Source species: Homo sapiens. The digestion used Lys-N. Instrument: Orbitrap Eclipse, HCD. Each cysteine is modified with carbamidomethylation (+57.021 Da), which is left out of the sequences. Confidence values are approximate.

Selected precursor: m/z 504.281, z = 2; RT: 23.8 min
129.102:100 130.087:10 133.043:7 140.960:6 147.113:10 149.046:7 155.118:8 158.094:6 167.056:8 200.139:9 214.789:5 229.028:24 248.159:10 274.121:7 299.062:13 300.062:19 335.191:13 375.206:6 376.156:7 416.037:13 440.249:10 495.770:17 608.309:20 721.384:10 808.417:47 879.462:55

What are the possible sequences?
KASLCISTK
Probability correct: 0.99

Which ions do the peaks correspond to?
y1-H2O+ (129.102), y8+ (879.462), y7+ (808.417), y5+ (608.309), parent-NH3++ (495.770), y3+ (335.191), y2+ (248.159), y6+ (721.384), y1+ (147.113), y1-NH3+ (130.087), b2+ (200.139), internal LC (274.121), imm. C(cam) (133.043)